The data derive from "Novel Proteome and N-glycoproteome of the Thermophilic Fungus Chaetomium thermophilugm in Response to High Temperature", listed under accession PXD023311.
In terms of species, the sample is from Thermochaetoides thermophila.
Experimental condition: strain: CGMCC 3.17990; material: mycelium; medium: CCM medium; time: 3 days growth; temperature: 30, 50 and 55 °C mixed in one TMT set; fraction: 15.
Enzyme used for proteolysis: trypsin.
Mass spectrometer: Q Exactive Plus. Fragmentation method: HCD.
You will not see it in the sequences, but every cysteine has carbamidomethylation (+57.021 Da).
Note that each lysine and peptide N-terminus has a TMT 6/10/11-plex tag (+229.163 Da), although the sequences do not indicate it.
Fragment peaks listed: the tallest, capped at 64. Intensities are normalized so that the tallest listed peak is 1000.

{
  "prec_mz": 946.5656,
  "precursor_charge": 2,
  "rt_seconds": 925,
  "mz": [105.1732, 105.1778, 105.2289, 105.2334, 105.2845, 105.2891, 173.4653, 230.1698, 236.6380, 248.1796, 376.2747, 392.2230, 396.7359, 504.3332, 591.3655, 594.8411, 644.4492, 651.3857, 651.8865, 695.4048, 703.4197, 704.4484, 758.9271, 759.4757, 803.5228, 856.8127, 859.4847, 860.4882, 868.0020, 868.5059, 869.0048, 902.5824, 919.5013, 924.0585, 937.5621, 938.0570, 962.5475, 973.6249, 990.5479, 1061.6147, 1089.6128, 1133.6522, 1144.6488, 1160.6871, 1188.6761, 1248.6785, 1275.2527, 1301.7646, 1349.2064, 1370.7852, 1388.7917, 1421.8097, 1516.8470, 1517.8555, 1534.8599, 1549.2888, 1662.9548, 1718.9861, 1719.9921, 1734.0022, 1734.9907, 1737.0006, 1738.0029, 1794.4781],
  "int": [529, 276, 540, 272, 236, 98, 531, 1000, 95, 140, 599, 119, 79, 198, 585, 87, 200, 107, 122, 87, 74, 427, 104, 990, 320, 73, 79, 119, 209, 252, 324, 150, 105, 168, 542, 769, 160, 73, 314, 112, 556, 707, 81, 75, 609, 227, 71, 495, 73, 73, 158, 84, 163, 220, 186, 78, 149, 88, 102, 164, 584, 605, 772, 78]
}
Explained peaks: tag ion at 230.17; y1 at 376.27; y2 at 504.33; y3 at 591.37; b7^2 at 594.84; b2 at 644.45; b8^2 at 651.39; b8^2 isotope at 651.89; y4 at 704.45; b10^2 at 758.93; b3 at 759.48; y5 at 803.52; y6 at 902.58; b4 at 919.50; prec-18^2 at 937.56; prec-17^2 at 938.06; a5 at 962.55; y7 at 973.62; b5 at 990.55; a6 at 1061.61; b6 at 1089.61; y8 at 1133.65; a7 at 1160.69; b7 at 1188.68; y9 at 1248.68; b8 at 1301.76; b9-18 at 1370.79; b9 at 1388.79; b10 at 1516.85; b10 isotope at 1517.86
Possible sequences:
1) GKDCAVVLSQK - high, 99%
Elemental formula: C74[13C]12H149N18[15N]3O23S
Calculated mass: 1891.1170 Da
Precursor error: -0.2 ppm
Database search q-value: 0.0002
Source protein: Proteasome alpha-type subunits domain-containing protein (CTHT_0063920, G0SEJ0)
Location: 42-52
Taxon: Chaetomium thermophilum
Measured neutral mass: 1891.117 Da